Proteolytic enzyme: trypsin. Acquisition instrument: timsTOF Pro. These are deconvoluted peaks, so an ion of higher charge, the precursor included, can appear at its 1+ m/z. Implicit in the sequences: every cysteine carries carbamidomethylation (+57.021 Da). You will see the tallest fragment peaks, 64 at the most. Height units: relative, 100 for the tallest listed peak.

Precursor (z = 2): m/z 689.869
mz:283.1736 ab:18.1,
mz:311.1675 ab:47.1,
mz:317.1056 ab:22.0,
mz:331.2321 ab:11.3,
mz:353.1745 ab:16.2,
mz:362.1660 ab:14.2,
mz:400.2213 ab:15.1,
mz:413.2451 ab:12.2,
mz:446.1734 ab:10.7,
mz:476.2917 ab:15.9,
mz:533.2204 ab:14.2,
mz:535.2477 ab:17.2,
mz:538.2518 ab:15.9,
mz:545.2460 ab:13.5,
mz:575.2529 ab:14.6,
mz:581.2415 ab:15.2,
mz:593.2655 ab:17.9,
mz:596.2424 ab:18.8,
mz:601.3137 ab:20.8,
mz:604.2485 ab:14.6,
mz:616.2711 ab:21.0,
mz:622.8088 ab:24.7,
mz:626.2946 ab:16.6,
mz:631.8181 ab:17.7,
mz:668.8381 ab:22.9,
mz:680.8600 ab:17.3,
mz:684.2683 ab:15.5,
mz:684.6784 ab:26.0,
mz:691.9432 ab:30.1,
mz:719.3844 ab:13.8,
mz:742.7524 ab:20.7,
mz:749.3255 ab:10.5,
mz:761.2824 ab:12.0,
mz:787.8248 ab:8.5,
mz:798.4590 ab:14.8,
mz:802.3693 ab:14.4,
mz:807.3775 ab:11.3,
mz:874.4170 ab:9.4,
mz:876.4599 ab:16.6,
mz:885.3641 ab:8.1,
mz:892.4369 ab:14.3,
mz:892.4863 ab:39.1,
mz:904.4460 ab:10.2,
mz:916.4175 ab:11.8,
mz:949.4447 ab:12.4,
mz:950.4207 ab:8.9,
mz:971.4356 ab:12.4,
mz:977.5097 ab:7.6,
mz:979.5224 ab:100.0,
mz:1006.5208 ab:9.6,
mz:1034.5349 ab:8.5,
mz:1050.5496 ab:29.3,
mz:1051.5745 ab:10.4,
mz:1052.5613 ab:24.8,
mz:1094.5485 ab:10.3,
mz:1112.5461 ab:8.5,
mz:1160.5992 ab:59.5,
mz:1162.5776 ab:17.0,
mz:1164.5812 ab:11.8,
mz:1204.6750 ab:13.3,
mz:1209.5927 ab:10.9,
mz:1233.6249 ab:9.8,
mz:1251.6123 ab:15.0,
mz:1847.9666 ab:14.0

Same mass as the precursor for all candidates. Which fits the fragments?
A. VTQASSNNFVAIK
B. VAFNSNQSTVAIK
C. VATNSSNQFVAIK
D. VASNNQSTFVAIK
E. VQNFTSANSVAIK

A, i.e. VTQASSNNFVAIK.

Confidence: firm
Interpreted peaks: 311.1675 is b3-H2O | 331.2321 is y3 | 400.2213 is b4 | 631.8181 is y12-NH3^2 | 680.8600 is precursor-H2O^2 | 802.3693 is b8 | 892.4863 is y8 | 949.4447 is b9 | 979.5224 is y9 | 1050.5496 is y10 | 1160.5992 is y11-H2O